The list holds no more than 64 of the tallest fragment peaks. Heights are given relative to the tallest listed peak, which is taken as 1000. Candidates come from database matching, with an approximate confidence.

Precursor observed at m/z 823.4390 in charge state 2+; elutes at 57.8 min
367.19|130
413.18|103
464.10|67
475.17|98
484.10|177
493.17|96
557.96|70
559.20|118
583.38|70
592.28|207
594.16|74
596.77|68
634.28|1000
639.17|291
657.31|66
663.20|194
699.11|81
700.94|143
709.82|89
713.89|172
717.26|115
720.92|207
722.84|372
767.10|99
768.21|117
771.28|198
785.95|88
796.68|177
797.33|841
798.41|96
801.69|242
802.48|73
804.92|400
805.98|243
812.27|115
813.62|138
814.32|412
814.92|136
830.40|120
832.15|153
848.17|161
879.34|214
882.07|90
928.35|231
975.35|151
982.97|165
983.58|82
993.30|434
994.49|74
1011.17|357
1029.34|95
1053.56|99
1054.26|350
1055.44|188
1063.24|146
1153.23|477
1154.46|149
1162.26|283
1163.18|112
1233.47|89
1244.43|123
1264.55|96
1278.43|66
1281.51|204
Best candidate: GLGHQVATDALVAMEK(+6.02), probability 99%
Share of listed intensity explained: 28% | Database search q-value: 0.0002 | Protein match: RNA-splicing ligase RtcB homolog (Rtcb, Q99LF4) | Species: Mus musculus | Stretches of unproven order: G1-G3, T8-D9, A10-L11, M14-K16
Annotated peaks: y3 = 413.18 | b5-H2O = 475.17 | y4 = 484.10 | b5 = 493.17 | y5 = 583.38 | b6 = 592.28 | b7 = 663.20 | y13++ = 709.82 | y7 = 767.10 | precursor-H2O++ = 814.32 | b9 = 879.34 | y9 = 983.58 | y10 = 1054.26 | y10 isotope = 1055.44 | b11 = 1063.24 | y11 = 1153.23 | b13 = 1233.47 | y12-NH3 = 1264.55 | y12 = 1281.51

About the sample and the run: Sample species: Mus musculus. Sample details: strain: TtT/GF; material: cultured cells; silac mix: vehicle (light) and SB431542 TGFβ receptor I inhibitor (heavy); fraction: fraction 8. Peptides were produced with trypsin as the protease. Spectra were acquired on LTQ Orbitrap. Fragment masses are of low resolution, good to about 0.5 m/z.